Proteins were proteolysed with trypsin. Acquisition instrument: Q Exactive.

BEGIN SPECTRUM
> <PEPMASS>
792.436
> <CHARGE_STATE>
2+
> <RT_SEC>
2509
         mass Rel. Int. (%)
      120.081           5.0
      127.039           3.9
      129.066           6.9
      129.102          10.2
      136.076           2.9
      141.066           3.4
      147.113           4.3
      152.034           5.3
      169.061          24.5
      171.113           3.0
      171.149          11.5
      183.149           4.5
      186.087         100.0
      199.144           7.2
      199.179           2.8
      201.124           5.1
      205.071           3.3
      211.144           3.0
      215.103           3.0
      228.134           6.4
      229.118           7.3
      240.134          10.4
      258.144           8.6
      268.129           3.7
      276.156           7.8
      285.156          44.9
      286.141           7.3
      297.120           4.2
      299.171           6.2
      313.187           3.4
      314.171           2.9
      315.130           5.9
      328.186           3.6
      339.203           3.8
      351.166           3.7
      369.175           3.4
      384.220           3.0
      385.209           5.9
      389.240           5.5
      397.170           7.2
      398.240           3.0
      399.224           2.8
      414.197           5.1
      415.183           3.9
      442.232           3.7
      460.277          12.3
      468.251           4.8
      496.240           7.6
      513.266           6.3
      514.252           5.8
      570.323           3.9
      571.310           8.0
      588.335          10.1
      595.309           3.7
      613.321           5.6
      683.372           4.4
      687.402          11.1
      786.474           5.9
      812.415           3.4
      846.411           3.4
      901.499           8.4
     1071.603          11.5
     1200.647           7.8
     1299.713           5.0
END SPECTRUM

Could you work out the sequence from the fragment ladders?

Precursor (2+) at m/z 792.436: neutral mass 1582.857 Da.

y-ion series, C-terminus onward, starting at 19.018 (water plus a proton):
y1 147.113: +128.095 = K
y2 276.156: +129.043 = E
y3 389.240: +113.084 = L/I
y4 460.277: +71.037 = A
y5 588.335: +128.058 = Q
y6 687.402: +99.067 = V
y7 786.474: +99.072 = V
y8 901.499: +115.025 = D
y10 1071.603: +170.104 = maybe A + V, or G + L/I; order not shown
y11 1200.647: +129.044 = E
y12 1299.713: +99.066 = V
Spacing between the final y ion and MH+: 284.15 = maybe Q + R; order not shown

Stepping through the b ions from the N-terminus, beginning from a proton (1.007):
b2 186.087: +185.080 = maybe A + N, or G + Q; order not shown
b3 285.156: +99.069 = V
b4 384.220: +99.064 = V
b5 513.266: +129.046 = E
b7 683.372: +170.106 = maybe A + V, or G + L/I; order not shown

Combined: [185.080]VVE[170.106]DVVQALEK. These steps give only the mass of each gap. Each L may be isoleucine.

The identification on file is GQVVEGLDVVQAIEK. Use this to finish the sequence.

GQ accounts for the 185.080 gap (calc. 185.080).
GL accounts for the 170.106 gap (calc. 170.106).
Peptide mass: 1582.857 Da (calculated).

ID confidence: 99%
Peak labels:
ion	m/z
y1-H2O	129.102
y1	147.113
b2-NH3	169.061
int GL	171.113
int VV-CO	171.149
b2	186.087
int VV	199.144
int VE-CO	201.124
int DV	215.103
int QV	228.134
int VE	229.118
y2-H2O	258.144
b3-NH3	268.129
y2	276.156
b3	285.156
int VEG	286.141
int VQA	299.171
int QAI	313.187
int DVV	314.171
int VVE	328.186
b4	384.220
int VVEG	385.209
y3	389.240
int VVQA	398.240
int VEGL	399.224
int EGLD	415.183
int DVVQ	442.232
y4	460.277
b5-NH3	496.240
b5	513.266
y5-H2O	570.323
y5-NH3	571.310
y5	588.335
b7	683.372
y6	687.402
y7	786.474
y8	901.499
y10	1071.603
y11	1200.647
y12	1299.713